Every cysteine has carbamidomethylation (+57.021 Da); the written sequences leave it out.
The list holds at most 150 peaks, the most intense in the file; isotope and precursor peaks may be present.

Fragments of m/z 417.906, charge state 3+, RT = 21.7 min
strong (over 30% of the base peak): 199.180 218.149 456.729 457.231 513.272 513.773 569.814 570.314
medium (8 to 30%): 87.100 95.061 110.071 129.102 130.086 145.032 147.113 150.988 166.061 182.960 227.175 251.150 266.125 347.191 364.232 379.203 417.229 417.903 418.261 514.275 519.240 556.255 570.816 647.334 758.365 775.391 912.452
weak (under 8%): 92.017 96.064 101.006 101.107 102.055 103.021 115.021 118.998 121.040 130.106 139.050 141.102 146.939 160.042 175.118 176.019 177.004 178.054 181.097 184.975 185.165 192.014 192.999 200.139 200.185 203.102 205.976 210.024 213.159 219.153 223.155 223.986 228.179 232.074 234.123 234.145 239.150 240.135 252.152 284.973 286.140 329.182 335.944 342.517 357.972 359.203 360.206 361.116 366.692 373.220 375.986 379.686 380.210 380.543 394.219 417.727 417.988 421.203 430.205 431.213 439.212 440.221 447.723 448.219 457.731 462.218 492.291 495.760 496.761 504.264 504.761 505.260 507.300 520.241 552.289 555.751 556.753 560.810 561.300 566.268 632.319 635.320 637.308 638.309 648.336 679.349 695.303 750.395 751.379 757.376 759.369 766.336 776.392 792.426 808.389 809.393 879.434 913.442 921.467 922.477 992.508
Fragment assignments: Imm-K at 101.107, Imm-E at 102.055, Imm-H at 110.071, y1-H2O at 129.102, y1-NH3 at 130.086, y1-H2O 13C at 130.106, y1 at 147.113, a2 at 199.180, y2-H2O at 200.139, a2 13C at 200.185, y2 at 218.149, y2 13C at 219.153, internal IH-CO at 223.155, b2 at 227.175, b2 13C at 228.179, internal IH at 251.150, internal IH 13C at 252.152, internal HQ at 266.125, y3-H2O at 329.182, y9+++ at 342.517, y3 at 347.191, internal LIH at 364.232, y7-NH3++ at 379.686, y10+++ at 380.210, y10+++ 13C at 380.543, internal HQK at 394.219, precursor+++ at 417.903, y8-H2O++ at 447.723, y8-NH3++ at 448.219, y8++ at 456.729, y8++ 13C at 457.231, y8++ 13C2 at 457.731, y4 at 462.218, internal LIHQ at 492.291, y9-H2O++ at 504.264, y9-NH3++ at 504.761, y9-NH3++ 13C at 505.260, internal IHQK at 507.300, y9++ at 513.272, y9++ 13C at 513.773, y9++ 13C2 at 514.275, y5 at 519.240, y5 13C at 520.241, y10-H2O++ at 560.810, y10-NH3++ at 561.300, y10++ at 569.814, y10++ 13C at 570.314, y10++ 13C2 at 570.816, y6 at 647.334, y6 13C at 648.336, y7-H2O at 757.376, y7-NH3 at 758.365, y7-NH3 13C at 759.369, y7 at 775.391, y7 13C at 776.392, y8 at 912.452
Proposed peptide: ILIHQKGDEAK [0.99]
Modified residues: none
Chemical formula: C55H94N16O17
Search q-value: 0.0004
Protein's organism: Mus musculus
Observed mass: 1250.696 Da

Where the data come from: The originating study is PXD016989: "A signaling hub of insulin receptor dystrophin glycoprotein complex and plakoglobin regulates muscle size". Species: Mus musculus. Sample conditions: extract: anion exchange (Resource Q) protein complex fraction, SDS-PAGE lane in-gel digest. For digestion, trypsin was used. MS/MS on Q Exactive, fragmentation by HCD.